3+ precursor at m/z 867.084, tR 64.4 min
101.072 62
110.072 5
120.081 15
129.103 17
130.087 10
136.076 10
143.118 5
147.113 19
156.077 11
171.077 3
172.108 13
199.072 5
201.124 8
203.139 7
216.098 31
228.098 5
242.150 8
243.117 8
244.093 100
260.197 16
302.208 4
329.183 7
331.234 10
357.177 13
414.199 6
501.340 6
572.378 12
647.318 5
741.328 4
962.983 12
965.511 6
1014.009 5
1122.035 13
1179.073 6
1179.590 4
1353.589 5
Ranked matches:
* [Carbamidomethyl]-ADIGC[Carbamidomethyl]TPGSGRDYAGVFMDAGLALK, 40%
Observed mass: 2598.230 Da
Fragment assignments:
101.072 62 a1
110.072 5 ?
120.081 15 imm. F
129.103 17 y1-H2O
130.087 10 y1-NH3
136.076 10 imm. Y
143.118 5 ?
147.113 19 y1
156.077 11 ?
171.077 3 ?
172.108 13 ?
199.072 5 ?
201.124 8 ?
203.139 7 ?
216.098 31 a2
228.098 5 ?
242.150 8 internal AGL
243.117 8 ?
244.093 100 b2
260.197 16 y2
302.208 4 ?
329.183 7 a3
331.234 10 y3
357.177 13 b3
414.199 6 b4
501.340 6 y5
572.378 12 y6
647.318 5 ?
741.328 4 ?
962.983 12 y19^2+
965.511 6 y9
1014.009 5 ?
1122.035 13 y22^2+
1179.073 6 ?
1179.590 4 ?
1353.589 5 ?

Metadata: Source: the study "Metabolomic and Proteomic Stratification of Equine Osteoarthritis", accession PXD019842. Sampled organism(s): Equus caballus. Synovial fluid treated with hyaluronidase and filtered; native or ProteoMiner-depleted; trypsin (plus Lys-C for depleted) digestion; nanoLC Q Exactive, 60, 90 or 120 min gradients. Sample details: material: synovial fluid; extract: ProteoMiner depleted. Protein cleavage by trypsin. The data come from Q Exactive.